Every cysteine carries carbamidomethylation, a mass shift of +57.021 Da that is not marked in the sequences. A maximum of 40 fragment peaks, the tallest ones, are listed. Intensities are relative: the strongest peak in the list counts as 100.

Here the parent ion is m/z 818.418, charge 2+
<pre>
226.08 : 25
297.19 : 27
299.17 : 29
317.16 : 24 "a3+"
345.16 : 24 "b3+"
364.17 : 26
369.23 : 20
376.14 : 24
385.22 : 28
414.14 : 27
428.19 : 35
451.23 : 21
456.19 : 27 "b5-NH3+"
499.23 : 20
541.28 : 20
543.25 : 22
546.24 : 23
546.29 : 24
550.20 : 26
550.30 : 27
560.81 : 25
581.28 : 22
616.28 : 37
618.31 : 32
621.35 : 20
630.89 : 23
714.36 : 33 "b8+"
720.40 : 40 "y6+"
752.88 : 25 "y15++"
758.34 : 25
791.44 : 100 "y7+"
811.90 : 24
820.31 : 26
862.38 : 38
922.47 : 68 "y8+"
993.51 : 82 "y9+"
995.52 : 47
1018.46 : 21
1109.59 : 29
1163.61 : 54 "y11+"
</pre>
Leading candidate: MVNGAGLAMATMDIIK - fairly high, 90%
Modified residues: none; Explained intensity: 38%; Cleavages seen: 7 of 15; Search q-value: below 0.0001; Protein: Succinate--CoA ligase [ADP-forming] subunit beta (sucC, B8GYZ1); Location: 272-287; Organism: Caulobacter vibrioides; Precursor neutral mass: 1634.821 Da; Residues the ladder does not order: V2-N3, G4-A5, G6-L7, T11-K16

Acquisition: Organism of origin: Caulobacter vibrioides NA1000. The sample: strain: NA1000; medium: PYE. The digestion used trypsin. The mass spectrometer was timsTOF Pro.